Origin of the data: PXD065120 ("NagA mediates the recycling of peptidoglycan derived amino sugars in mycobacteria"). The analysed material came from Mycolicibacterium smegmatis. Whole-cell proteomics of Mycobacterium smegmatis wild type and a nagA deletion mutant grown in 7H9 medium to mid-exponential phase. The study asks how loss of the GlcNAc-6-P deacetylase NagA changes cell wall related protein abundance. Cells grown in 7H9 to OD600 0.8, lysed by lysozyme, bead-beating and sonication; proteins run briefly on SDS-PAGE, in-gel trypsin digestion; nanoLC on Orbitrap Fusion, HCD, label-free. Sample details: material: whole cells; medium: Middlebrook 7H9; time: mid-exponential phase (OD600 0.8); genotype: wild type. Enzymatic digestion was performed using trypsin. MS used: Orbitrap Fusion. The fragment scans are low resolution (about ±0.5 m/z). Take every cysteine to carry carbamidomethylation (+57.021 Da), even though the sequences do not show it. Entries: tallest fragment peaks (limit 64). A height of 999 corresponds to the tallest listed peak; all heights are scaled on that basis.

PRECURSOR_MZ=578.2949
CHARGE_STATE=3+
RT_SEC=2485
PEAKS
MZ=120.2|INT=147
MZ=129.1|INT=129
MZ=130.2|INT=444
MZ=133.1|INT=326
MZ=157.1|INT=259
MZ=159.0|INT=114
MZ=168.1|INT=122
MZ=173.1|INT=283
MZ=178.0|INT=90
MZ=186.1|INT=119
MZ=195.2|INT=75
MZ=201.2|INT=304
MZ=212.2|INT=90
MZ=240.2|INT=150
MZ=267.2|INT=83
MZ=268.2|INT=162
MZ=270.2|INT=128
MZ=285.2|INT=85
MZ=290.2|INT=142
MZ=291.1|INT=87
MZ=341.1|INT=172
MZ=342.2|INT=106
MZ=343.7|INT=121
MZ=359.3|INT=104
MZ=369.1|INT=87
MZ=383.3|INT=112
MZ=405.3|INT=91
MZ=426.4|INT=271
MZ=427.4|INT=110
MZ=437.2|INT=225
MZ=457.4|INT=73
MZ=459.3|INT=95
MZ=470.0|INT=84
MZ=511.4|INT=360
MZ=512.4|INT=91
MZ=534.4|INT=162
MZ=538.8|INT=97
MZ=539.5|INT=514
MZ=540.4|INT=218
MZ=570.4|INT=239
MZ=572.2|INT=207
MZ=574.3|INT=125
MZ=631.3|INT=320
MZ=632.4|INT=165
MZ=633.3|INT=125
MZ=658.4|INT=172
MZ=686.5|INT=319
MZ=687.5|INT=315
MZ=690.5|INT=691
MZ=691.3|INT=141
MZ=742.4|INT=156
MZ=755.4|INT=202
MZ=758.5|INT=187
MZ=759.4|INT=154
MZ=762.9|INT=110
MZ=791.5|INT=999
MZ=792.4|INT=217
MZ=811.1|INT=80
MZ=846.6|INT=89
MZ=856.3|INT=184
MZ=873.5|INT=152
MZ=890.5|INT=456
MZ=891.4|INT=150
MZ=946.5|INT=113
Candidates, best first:
#1 RLVGLFCQQGHFDR 0.99
Theoretical neutral mass: 1731.8627 Da | Explained intensity: 32% | Cleavages seen: 10 of 13 | Organism: Mycolicibacterium smegmatis | Measured neutral mass: 1731.863 Da | Residues the ladder does not order: R1-L2, V3-G4, D13-R14
Annotated peaks:
290.2: y_2+ +DR
437.2: y_3+ +F
574.3: y_4+ +H
631.3: y_5+ +G
759.4: y_6+ +Q
270.2: b_2+ +RL
426.4: b_4+ +VG
539.5: b_5+ +L
686.5: b_6+ +F
343.7: b_6++
846.6: b_7+ +C
157.1: y_1-H2O+
129.1: a_1+
511.4: a_5+
658.4: a_6+
120.2: F immonium
427.4: b_4+ 13C
540.4: b_5+ 13C
632.4: y_5+ 13C